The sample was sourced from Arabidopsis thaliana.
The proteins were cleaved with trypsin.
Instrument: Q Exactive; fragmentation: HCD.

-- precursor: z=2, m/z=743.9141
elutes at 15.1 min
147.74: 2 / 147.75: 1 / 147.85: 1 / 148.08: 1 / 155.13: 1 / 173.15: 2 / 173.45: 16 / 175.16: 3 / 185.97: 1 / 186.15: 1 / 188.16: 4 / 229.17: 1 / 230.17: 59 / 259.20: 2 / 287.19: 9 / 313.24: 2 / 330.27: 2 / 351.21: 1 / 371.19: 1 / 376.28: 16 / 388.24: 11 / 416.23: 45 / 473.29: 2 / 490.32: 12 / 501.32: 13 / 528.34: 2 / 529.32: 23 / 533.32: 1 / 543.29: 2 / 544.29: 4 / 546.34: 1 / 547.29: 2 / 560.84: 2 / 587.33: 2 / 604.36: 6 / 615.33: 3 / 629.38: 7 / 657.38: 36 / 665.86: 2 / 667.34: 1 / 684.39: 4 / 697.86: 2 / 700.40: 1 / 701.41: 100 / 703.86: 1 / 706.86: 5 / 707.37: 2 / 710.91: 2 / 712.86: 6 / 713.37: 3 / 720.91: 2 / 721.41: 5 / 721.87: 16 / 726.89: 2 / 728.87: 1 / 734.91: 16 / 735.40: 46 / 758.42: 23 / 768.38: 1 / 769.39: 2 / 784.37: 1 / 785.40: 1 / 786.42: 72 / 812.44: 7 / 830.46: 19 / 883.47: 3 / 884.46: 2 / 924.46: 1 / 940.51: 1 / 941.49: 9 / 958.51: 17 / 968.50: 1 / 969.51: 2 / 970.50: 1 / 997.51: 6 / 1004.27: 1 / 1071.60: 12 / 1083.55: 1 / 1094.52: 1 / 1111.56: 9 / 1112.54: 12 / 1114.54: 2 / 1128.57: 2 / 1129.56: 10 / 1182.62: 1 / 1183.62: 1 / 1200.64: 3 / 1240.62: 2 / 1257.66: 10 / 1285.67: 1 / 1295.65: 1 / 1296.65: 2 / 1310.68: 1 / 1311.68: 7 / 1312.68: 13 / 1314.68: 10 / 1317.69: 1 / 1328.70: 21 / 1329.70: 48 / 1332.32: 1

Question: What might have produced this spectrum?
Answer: (tmt)-GEIQEPNNK(tmt) 0.99

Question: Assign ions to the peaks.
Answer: {"230.17": "intact tag", "259.20": "a1", "287.19": "b1", "351.21": "y4^2", "371.19": "internal EIQ", "376.28": "y1", "388.24": "a2", "416.23": "b2", "473.29": "y2-NH3", "490.32": "y2", "501.32": "a3", "529.32": "b3", "587.33": "y3-NH3", "604.36": "y3", "629.38": "a4", "657.38": "b4", "684.39": "y4-NH3", "701.41": "y4", "734.91": "p-H2O^2", "735.40": "p-NH3^2", "758.42": "a5", "769.39": "b5-NH3", "786.42": "b5", "812.44": "y5-H2O", "830.46": "y5", "883.47": "b6", "941.49": "y6-NH3", "958.51": "y6", "997.51": "b7", "1071.60": "y7", "1094.52": "b8-NH3", "1111.56": "b8", "1182.62": "y8-H2O", "1183.62": "y8-NH3", "1200.64": "y8"}